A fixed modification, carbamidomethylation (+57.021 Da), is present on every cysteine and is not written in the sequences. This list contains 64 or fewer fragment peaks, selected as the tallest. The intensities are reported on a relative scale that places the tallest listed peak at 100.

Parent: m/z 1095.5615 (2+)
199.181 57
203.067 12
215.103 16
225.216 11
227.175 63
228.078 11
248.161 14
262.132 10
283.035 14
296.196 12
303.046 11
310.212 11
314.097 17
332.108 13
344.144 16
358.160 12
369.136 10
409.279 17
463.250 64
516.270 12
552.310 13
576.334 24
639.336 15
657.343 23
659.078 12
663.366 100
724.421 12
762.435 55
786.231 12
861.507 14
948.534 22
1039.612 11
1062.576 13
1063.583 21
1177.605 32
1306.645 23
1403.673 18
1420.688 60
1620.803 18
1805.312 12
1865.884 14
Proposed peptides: {"LIVDESINEDNSVVSLSQTK": 0.99}
Mods: none; Molecular formula: C92H156N24O37; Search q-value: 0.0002; Protein: Transitional endoplasmic reticulum ATPase (VCP, A0A671VWG5); Location: 26-45; Observed mass: 2189.108 Da; Residues the ladder does not order: V3-E5, S17-Q18, T19-K20
Ions assigned: 199.181 [a2], 215.103 [int. VD], 227.175 [b2], 248.161 [y2], 314.097 [int. DES-H2O], 332.108 [int. DES], 344.144 [int. VDE], 463.250 [y4], 576.334 [y5], 639.336 [b6-H2O], 657.343 [b6], 663.366 [y6], 762.435 [y7], 861.507 [y8], 948.534 [y9], 1062.576 [y10], 1177.605 [y11], 1306.645 [y12], 1403.673 [y13-NH3], 1420.688 [y13], 1620.803 [y15]

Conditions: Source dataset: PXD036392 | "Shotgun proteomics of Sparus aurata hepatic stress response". Derived from Sparus aurata. Experimental condition: material: liver; trial: net handling; time: 45 days. Proteolysis: trypsin. Spectrometer: Q Exactive.